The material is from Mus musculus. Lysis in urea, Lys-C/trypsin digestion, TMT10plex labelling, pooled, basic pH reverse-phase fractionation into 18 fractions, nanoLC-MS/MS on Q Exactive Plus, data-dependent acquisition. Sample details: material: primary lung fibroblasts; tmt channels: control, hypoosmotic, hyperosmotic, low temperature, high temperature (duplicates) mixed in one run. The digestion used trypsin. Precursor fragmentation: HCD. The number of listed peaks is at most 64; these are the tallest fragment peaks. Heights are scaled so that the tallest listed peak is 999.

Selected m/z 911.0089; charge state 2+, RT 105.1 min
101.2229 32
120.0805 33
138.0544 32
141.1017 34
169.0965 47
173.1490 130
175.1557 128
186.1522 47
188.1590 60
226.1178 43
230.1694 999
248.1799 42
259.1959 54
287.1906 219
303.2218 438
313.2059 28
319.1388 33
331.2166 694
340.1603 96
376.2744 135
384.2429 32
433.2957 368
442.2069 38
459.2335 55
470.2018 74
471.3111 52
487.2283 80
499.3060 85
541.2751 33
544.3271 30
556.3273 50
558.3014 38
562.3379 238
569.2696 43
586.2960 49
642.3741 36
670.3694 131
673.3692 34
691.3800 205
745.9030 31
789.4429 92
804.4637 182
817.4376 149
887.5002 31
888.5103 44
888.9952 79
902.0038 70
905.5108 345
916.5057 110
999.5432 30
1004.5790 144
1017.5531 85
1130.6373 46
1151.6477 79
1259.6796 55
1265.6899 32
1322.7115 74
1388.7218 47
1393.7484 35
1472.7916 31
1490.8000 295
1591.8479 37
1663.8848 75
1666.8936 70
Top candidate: [+229.1629]-TPAGNFVTLEEGK[+229.1629]
P(correct): 0.99
Modified residues: a TMT 6/10/11-plex tag on the N-terminus and a TMT 6/10/11-plex tag on K13 | Molecular formula: C76[13C]8H135N17[15N]2O25 | Monoisotopic mass: 1820.0086 Da | Mass error: -2.9 ppm | Bonds covered: 12 of 12 | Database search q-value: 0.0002 | Protein match: Nicotinamide phosphoribosyltransferase (Nampt, Q99KQ4) | Protein positions: 435-447 | Species: Mus musculus | Order not fixed by the main ion series: none
Peak identities:
- immonium F, 120.0805
- int(PA-CO), 141.1017
- int(PA), 169.0965
- int(PAG), 226.1178
- cleaved tag, 230.1694
- a1, 303.2218
- int(GNF), 319.1388
- b1, 331.2166
- int(PAGN), 340.1603
- y1, 376.2744
- y2, 433.2957
- a3, 471.3111
- int(PAGNF), 487.2283
- b3, 499.3060
- y3-H2O, 544.3271
- b4, 556.3273
- y3, 562.3379
- int(PAGNFV), 586.2960
- a5, 642.3741
- b5, 670.3694
- y4-H2O, 673.3692
- y4, 691.3800
- y12²⁺, 745.9030
- a6, 789.4429
- y5, 804.4637
- b6, 817.4376
- y6-H2O, 887.5002
- a7, 888.5103
- prec-H2O²⁺, 902.0038
- y6, 905.5108
- b7, 916.5057
- b8-H2O, 999.5432
- y7, 1004.5790
- b8, 1017.5531
- b9, 1130.6373
- y8, 1151.6477
- b10, 1259.6796
- y9, 1265.6899
- y10, 1322.7115
- b11, 1388.7218
- y11, 1393.7484
- y12-H2O, 1472.7916
- y12, 1490.8000